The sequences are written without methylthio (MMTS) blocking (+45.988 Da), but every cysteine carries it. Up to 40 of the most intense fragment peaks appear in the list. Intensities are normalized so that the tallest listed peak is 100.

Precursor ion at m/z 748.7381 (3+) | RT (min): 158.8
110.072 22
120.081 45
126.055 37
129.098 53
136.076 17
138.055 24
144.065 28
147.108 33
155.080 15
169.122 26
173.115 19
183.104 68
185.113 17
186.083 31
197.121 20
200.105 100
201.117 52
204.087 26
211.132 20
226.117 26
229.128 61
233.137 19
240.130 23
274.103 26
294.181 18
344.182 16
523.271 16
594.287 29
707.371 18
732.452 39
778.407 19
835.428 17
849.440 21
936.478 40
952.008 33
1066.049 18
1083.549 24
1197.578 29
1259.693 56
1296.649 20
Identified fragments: 835.43 y7, 936.48 b17^2+, 952.01 y17^2+, 1066.05 y19^2+, 1259.69 y11
Peptide call: IDISGEIEKPLTLSMEDILK - fairly confident, 90%
Elemental formula: C99H170N22O34S
Intensity explained: 13%
Backbone bonds with an ion: 5 of 19
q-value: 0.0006
Protein: Protein-methionine-sulfoxide reductase catalytic subunit MsrP (msrP, Q9PIC3)
Residues: 85-104
Taxon: Campylobacter jejuni
Neutral mass: 2243.192 Da
Further peaks fit a co-eluting peptide: AQVNFSAAIADNFK, charge 2, m/z 748.38; its peaks: 200.11 b2, 294.18 y2, 594.29 y5, 707.37 y6, 778.41 y7, 1083.55 y10

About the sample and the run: The sample originates from Campylobacter jejuni subsp. jejuni 81116. Sample conditions: strain: 81116; genome: CP000814; material: cells; extract: periplasmic proteins (osmotic shock, TCA precipitation); medium: BHI with 5% fetal bovine serum; time: 16-18 h; setting: microaerobic, 37 °C. Enzyme used for proteolysis: trypsin. For these measurements the instrument was Q Exactive.